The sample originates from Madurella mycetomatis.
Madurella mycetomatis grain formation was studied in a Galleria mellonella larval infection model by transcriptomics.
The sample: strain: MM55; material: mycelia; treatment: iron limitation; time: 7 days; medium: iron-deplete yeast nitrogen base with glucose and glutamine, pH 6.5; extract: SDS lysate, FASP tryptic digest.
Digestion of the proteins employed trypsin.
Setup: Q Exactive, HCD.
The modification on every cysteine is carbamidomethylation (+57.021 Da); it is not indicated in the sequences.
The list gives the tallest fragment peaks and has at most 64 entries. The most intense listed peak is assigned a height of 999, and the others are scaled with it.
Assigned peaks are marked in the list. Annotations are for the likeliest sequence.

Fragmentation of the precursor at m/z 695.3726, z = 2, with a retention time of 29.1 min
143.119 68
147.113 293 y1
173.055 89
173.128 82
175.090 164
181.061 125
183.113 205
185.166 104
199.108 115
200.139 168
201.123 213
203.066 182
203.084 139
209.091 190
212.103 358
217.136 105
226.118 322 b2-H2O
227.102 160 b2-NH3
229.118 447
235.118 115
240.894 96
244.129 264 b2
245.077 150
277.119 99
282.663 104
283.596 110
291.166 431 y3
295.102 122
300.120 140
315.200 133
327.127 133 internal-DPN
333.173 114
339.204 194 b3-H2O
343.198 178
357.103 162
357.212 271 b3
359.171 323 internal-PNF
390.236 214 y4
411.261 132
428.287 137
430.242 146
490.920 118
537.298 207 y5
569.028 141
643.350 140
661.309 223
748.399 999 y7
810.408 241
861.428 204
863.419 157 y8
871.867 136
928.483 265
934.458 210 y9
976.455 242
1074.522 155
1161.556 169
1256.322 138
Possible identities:
- KDLVADPNFVGSK [99%]
Matched intensity: 38% | Backbone bonds with an ion: 9 of 12 | Termini: one end was not made by the enzyme | Order not shown by the fragments: K1-D2, P7-N8, G11-S12